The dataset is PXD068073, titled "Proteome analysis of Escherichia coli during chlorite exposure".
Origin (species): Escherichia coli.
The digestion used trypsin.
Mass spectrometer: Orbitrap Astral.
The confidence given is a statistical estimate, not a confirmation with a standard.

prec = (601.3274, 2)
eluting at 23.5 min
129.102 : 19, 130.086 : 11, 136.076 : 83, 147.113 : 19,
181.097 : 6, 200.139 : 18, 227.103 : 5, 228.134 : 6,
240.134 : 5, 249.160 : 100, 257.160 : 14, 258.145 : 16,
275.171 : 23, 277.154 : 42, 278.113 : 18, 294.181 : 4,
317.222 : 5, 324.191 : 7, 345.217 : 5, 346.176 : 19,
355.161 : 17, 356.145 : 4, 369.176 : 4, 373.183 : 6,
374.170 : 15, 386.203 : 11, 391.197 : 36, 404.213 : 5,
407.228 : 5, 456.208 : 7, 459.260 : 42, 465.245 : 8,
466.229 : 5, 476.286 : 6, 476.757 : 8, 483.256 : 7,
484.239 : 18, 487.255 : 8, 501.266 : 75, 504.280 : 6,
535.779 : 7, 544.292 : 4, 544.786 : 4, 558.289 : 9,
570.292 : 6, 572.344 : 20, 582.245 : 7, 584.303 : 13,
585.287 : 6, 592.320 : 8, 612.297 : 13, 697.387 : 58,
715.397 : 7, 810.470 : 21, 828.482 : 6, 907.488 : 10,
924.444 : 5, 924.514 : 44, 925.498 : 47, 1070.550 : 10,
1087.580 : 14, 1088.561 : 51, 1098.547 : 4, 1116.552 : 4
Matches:
#1 IYN(-17.03)ILTPEQK (0.75)
Neutral mass: 1200.640 Da
Peak identities:
| m/z | ion |
|---|---|
| 129.102 | y1-H2O |
| 130.086 | y1-NH3 |
| 136.076 | Y immonium |
| 147.113 | y1 |
| 227.103 | internal-PE |
| 249.160 | a2 |
| 257.160 | y2-H2O |
| 258.145 | y2-NH3 |
| 275.171 | y2 |
| 277.154 | b2 |
| 324.191 | internal-N(-17.03)IL |
| 346.176 | a3 |
| 355.161 | internal-PEQ |
| 374.170 | b3 |
| 386.203 | y3-H2O |
| 404.213 | y3 |
| 456.208 | internal-TPEQ |
| 459.260 | a4 |
| 483.256 | y4-H2O |
| 484.239 | y4-NH3 |
| 487.255 | b4 |
| 501.266 | y4 |
| 535.779 | y9-H2O^2 |
| 544.786 | y9^2 |
| 584.303 | y5-H2O |
| 585.287 | y5-NH3 |
| 592.320 | precursor-H2O^2 |
| 697.387 | y6-H2O |
| 715.397 | y6 |
| 810.470 | y7-H2O |
| 828.482 | y7 |
| 907.488 | y8-H2O |
| 925.498 | y8 |
| 1070.550 | y9-H2O |
| 1088.561 | y9 |